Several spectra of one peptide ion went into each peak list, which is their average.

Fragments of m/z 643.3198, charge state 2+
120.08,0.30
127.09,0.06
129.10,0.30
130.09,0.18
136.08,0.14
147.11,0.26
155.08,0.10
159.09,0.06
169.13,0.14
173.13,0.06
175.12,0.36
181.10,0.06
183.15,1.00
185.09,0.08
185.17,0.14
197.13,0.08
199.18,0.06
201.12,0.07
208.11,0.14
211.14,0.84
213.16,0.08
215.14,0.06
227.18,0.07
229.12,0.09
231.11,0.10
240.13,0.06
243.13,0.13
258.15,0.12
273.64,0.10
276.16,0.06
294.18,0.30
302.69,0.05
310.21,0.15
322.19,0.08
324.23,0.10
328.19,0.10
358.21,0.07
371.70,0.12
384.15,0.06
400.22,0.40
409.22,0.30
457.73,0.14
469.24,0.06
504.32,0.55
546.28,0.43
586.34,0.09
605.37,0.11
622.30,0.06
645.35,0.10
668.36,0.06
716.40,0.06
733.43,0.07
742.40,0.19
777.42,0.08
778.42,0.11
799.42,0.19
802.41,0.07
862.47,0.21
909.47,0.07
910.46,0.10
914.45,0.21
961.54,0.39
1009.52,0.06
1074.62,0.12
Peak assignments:
y1+ +R 175.12
y2+ +F 322.19
y3+ +S 409.22
y4+ +H 546.28
y5+ +V 645.35
y6+ +P 742.40
y6++ 371.70
y7+ +G 799.42
y7++ 400.22
y8+ +N(deam) 914.45
y8++ 457.73
y9-H2O+ 1009.52
a2+ 231.11
imm F 120.08
Candidate sequences: {"Q(pyro)FLN(deam)GPVHSFR": 0.99}
PTMs: cyclisation to pyroglutamate on Q1 and deamidation on N4 | Formula: C60H84N16O16 | Calculated monoisotopic mass: 1284.6251 Da | Matched intensity: 28% | Backbone bonds with an ion: 8 of 10 | Order not fixed by the main ion series: Q1-L3

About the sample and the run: Sample organism: Escherichia coli. For these spectra the fragmentation method was HCD.